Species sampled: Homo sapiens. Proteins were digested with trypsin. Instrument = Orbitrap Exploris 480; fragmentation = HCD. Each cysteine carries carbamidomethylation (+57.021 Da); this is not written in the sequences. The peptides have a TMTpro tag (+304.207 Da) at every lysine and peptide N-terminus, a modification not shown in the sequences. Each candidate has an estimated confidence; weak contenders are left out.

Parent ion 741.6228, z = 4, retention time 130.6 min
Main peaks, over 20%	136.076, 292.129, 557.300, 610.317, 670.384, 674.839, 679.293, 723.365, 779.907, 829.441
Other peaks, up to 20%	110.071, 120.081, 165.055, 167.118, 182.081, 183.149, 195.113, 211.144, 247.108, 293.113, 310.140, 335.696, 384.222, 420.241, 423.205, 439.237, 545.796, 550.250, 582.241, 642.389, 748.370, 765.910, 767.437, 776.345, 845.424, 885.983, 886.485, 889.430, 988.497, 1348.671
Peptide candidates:
#1 DHLPPPEEEPLVLMCGPPPMIQY (prob. 99%)
Mods: only the fixed ones; Error: +0.6 ppm; Intensity explained: 92%; Backbone bonds with an ion: 15 of 22; Protein: NADH-cytochrome b5 reductase 3 (CYB5R3, P00387); Protein positions: 260-282; Measured neutral mass: 2962.462 Da; Specificity: one end was not made by the enzyme; Stretches of unproven order: P5-E7, M14-G16, P18-I21
Ions assigned: imm H = 110.071; imm Y = 136.076; internal-PP-CO = 167.118; y1 = 182.081; internal-LP-CO = 183.149; internal-PP = 195.113; internal-LP = 211.144; y2-H2O = 292.129; y2-NH3 = 293.113; y2 = 310.140; b3^2 = 335.696; b4^2 = 384.222; b1 = 420.241; internal-PPPM = 423.205; internal-PPMI = 439.237; b7^2 = 545.796; internal-PPPEE = 550.250; b2 = 557.300; internal-PPEEE = 582.241; b8^2 = 610.317; a3 = 642.389; b3 = 670.384; b9^2 = 674.839; internal-PPPEEE = 679.293; b10^2 = 723.365; y6 = 748.370; b4 = 767.437; b11^2 = 779.907; b12^2 = 829.441; y7 = 845.424; b13^2 = 885.983; b13^2 iso1 = 886.485; p^3 = 988.497; b9 = 1348.671